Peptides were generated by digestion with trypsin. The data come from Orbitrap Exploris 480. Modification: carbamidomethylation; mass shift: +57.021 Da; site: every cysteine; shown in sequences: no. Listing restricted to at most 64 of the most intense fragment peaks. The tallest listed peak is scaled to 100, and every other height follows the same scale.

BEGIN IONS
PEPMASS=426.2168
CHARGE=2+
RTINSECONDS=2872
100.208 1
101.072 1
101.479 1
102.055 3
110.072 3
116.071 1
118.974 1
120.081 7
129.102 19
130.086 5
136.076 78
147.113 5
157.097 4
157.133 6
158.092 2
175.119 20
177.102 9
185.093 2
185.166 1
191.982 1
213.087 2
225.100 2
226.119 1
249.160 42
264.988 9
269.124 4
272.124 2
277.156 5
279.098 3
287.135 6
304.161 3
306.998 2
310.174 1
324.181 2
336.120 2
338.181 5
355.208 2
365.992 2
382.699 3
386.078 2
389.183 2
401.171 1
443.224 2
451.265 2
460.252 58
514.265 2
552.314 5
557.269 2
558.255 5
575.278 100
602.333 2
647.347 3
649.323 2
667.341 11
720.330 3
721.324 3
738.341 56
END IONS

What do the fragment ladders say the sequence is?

For the precursor at m/z 426.2168 in charge state 2+, the neutral mass is 850.419 Da.

y series (read from the C-terminus; start 19.018, water plus a proton):
y1 175.119: +156.101 = R
y2 338.181: +163.062 = Y
y3 451.265: +113.084 = L/I
y4 552.314: +101.049 = T
y5 667.341: +115.027 = D
From the final y ion to the whole peptide (MH+): 184.09 = a gap consistent with P + S

Starting from a proton (1.007), the b series reads from the N-terminus:
b2 185.093: +184.086 = a gap consistent with P + S
b4 401.171: +216.078 = a gap consistent with D + T, or E + S
(MH+ - H2O) less the final b ion: 432.24 = an unassigned stretch

These singly charged ions give only part of the sequence: <gap 184.086>DTLYR. I and L are not distinguished.

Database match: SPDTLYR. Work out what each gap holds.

Gap 184.086 -> SP (184.085)
Peptide mass: 850.418 Da (calculated).

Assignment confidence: 0.98
Fragment ions:
175.119,y1
338.181,y2
451.265,y3
552.314,y4
667.341,y5
382.699,y6++
185.093,b2
401.171,b4
158.092,y1-NH3
649.323,y5-H2O
157.097,a2
272.124,a3
136.076,immonium Y